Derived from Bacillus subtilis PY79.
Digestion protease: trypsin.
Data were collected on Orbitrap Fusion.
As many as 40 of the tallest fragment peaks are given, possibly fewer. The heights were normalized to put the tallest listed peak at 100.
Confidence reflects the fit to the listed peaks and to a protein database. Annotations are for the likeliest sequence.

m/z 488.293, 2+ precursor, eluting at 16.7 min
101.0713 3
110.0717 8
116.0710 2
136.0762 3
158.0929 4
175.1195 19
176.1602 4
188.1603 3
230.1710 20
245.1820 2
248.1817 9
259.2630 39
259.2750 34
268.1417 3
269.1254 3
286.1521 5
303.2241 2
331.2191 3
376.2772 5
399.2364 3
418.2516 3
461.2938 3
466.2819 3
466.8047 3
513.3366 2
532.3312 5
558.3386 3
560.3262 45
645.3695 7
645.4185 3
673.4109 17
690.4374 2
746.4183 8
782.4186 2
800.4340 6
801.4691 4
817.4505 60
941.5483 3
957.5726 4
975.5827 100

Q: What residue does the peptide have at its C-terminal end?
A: R (arginine).

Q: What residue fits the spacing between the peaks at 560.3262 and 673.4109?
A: The gap is 113.0847, which matches leucine or isoleucine (L/I), residue mass 113.0841.

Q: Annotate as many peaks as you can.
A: immonium Q 101.0713 | y1-NH3 158.0929 | y1 175.1195 | intact tag 230.1710 | y2-NH3 286.1521 | a1 303.2241 | b1 331.2191 | y3-NH3 399.2364 | b2 418.2516 | a3 461.2938 | a4 532.3312 | y5 558.3386 | b4 560.3262 | y6 645.3695 | a5 645.4185 | b5 673.4109 | b6 801.4691 | p 975.5827

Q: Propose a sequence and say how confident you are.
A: [+229.1629]-TSAALQR
Reliability: 0.98
Alternative assignments: none

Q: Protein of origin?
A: DNA helicase IV (helD, O32215), residues 240 to 246.